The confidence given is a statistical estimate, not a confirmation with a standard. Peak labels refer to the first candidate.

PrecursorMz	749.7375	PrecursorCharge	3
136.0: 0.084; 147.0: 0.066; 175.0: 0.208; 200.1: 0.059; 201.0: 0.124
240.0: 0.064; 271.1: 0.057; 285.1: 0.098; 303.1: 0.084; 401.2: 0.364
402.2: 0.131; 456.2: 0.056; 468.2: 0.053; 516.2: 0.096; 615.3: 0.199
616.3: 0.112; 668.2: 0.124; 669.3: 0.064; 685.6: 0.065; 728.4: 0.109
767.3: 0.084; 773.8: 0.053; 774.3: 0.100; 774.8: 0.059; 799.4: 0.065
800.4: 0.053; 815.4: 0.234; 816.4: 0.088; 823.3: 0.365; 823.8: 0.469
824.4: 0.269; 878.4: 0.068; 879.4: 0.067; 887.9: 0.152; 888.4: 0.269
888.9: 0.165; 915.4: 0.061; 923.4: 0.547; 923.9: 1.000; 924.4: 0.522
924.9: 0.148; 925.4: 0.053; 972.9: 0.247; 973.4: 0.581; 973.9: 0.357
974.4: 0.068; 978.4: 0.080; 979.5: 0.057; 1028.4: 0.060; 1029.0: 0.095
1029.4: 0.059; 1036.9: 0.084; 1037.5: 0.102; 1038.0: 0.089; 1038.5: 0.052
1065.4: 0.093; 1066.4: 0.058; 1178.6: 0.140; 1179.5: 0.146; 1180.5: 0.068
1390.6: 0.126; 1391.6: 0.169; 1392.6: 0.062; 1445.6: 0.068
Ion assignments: 136.0: Imm-Y, 147.0: a2, 175.0: y1, 201.0: y3²⁺, 271.1: y2-NH3, 285.1: b3-H2O, 303.1: b3, 401.2: y3, 456.2: b5-NH3, 516.2: y4, 615.3: y5, 728.4: y6, 774.3: y13²⁺, 815.4: y7, 816.4: y7+i, 823.8: y14²⁺, 888.4: y15²⁺, 923.4: y16²⁺, 973.4: y17²⁺, 978.4: y8, 979.5: y8+i, 1036.9: y18²⁺ or b19²⁺, 1065.4: y9, 1066.4: y9+i, 1178.6: y10, 1390.6: y12
Best match: SSQVAEVRPDISYSIVDLLR, firm, 99%
Chemical formula: C98H163N27O33
Cleavages seen: 15 of 19
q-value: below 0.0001
From protein: Beta-ketoacyl synthase (Tery_3819, Q10Y11)
Position in protein: 2089-2108

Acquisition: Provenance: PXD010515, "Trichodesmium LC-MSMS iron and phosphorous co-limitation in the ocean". Taxon: Trichodesmium erythraeum IMS101. The sample: strain: IMS101. Proteins were cut into peptides with trypsin. These spectra were measured on Orbitrap Fusion. Expect fragment mass errors of up to 0.5 m/z.